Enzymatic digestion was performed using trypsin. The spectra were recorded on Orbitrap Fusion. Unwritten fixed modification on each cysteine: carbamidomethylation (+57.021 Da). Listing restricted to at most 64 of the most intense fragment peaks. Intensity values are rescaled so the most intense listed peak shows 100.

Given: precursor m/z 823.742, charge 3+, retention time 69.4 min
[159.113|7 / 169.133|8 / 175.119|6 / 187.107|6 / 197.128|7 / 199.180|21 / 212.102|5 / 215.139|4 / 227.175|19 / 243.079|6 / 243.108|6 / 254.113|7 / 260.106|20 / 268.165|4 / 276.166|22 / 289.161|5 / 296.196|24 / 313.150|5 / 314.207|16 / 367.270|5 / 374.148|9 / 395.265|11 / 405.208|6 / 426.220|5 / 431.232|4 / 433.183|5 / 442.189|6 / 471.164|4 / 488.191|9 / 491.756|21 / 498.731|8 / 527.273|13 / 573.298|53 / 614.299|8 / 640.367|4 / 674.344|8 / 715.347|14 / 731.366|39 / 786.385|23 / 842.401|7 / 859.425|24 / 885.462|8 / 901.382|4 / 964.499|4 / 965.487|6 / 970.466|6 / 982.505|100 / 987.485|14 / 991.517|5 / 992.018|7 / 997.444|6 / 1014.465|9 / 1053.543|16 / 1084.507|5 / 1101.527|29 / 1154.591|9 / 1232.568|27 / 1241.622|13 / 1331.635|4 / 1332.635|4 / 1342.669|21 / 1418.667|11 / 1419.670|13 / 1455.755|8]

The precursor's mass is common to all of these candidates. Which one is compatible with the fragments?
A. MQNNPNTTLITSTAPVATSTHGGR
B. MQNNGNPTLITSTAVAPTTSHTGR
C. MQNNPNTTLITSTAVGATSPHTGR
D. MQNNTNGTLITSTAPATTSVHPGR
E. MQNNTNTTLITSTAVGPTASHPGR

Candidate A.

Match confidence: 0.99
Annotated peaks: internal PV-CO = 169.133; y1 = 175.119; internal PV = 197.128; internal NP = 212.102; internal TL = 215.139; b2-NH3 = 243.079; internal QN = 243.108; b2 = 260.106; internal APV = 268.165; y3 = 289.161; internal PNT = 313.150; b3 = 374.148; y4 = 426.220; b4-NH3 = 471.164; b4 = 488.191; y10++ = 491.756; y5 = 527.273; y6 = 614.299; internal PNTTLI = 640.367; y7 = 715.347; y8 = 786.385; b8 = 901.382; y10-H2O = 964.499; y10-NH3 = 965.487; y10 = 982.505; y20++ = 991.517; y20++ iso1 = 992.018; b9-NH3 = 997.444; b9 = 1014.465; y11 = 1053.543; y12 = 1154.591; y13 = 1241.622; y14 = 1342.669; y15 = 1455.755
Another precursor seems to contribute: LLSVMNQQGTPAETR [z=2] - b2 = 227.175; y2 = 276.166; b3 = 314.207; y3 = 405.208; y5 = 573.298; y6 = 674.344; y7 = 731.366; y8 = 859.425; y9 = 987.485; y10 = 1101.527; y11 = 1232.568; y12 = 1331.635; y13 = 1418.667